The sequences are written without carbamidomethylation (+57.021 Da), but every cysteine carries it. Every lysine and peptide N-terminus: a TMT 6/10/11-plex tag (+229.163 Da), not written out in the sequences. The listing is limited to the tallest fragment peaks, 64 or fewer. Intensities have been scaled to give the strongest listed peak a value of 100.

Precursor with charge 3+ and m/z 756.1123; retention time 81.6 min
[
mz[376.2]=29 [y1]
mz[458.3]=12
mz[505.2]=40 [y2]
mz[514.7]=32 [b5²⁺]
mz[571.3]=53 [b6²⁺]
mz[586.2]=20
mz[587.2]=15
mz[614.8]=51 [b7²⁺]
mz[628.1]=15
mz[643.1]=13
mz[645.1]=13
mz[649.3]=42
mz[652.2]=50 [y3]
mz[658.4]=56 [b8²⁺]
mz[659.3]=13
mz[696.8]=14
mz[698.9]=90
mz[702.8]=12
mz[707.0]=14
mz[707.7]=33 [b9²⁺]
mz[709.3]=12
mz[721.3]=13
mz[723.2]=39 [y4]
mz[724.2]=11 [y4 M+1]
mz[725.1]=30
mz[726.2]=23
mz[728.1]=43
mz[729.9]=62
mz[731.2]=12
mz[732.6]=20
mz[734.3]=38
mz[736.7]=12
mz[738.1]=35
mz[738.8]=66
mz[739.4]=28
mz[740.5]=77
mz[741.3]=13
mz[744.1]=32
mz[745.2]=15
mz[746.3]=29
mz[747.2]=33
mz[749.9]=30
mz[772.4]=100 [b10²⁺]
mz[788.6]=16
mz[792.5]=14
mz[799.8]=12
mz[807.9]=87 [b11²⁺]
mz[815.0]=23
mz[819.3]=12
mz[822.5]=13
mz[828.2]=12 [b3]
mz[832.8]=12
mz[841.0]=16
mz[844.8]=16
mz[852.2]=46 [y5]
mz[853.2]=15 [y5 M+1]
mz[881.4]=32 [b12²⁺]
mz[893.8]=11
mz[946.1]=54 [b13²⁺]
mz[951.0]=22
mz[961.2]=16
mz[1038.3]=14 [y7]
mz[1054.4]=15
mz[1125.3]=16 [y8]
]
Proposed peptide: KLQEALSSVEAFEK
Certainty: near certain, 99%
Other possibilities: -
Mods: only the fixed ones
Molecular formula: C94[13C]12H175N20[15N]3O30
Matched intensity: 41%
Backbone bonds with an ion: 10 of 13
Organism: Mus musculus
Residues whose order the peaks leave open: K1-Q3, E4-A5

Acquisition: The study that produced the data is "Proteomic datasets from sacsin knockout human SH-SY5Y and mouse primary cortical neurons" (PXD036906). organism=Mus musculus. Digestion of the proteins employed trypsin. Precursor fragmentation: CID. MS2 resolution: low (0.5 m/z tolerance).